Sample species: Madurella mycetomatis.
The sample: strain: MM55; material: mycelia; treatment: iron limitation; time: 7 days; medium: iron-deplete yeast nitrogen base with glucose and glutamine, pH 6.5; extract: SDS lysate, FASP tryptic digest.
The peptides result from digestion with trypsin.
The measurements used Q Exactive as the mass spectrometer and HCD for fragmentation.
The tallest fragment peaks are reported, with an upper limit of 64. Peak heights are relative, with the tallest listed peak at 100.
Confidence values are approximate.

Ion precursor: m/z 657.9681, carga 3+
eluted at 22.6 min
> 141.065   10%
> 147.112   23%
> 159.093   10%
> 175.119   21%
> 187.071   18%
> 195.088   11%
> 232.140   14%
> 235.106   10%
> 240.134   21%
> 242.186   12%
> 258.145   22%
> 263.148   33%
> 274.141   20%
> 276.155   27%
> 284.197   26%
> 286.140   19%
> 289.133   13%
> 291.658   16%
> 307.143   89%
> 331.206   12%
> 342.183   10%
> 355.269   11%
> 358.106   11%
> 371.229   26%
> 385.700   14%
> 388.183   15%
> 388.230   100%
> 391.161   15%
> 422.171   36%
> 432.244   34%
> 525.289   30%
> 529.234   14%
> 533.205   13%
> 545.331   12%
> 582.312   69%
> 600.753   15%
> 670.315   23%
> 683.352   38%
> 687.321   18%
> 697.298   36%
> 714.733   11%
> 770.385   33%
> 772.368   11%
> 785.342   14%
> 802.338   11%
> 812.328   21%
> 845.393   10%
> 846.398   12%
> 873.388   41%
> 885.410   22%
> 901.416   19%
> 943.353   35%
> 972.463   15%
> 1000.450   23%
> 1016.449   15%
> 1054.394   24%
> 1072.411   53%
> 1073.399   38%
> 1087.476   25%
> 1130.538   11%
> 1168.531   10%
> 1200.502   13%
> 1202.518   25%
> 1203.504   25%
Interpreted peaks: {"imm W": 159.093, "y1": 175.119, "b2": 187.071, "int GH": 195.088, "y2": 232.140, "int TGV-H2O": 240.134, "int TGV": 258.145, "y5(2+)": 263.148, "y6(2+)": 291.658, "y3": 331.206, "y7(2+)": 342.183, "y8(2+)": 385.700, "y4": 388.230, "y5": 525.289, "b5": 529.234, "y6": 582.312, "y7": 683.352, "b6-H2O": 697.298, "y8": 770.385, "b16-H2O(2+)": 812.328, "a8": 845.393, "b8": 873.388, "y9": 885.410, "b9": 972.463, "y10": 1000.450, "b10": 1087.476, "b11": 1202.518}
Interpretation: ADADRWTGVDDSTGHGVGR
How sure: almost certain, 99%
Calculated monoisotopic mass: 1970.8831 Da; Precursor error: -0.3 ppm; Explained intensity: 47%; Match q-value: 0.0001; From protein: Alpha-aminoadipate reductase (MMYC01_203516, A0A175W7A4); Protein's organism: Madurella mycetomatis; Stretches of unproven order: A1-D2, A3-R5, W6-G8
Probable second peptide in the scan: IKEMDFQDC(cam)K (2+), giving y1 147.112, b2 242.186, y2 307.143, b3 371.229, y3 422.171, y8 1072.411, y9 1200.502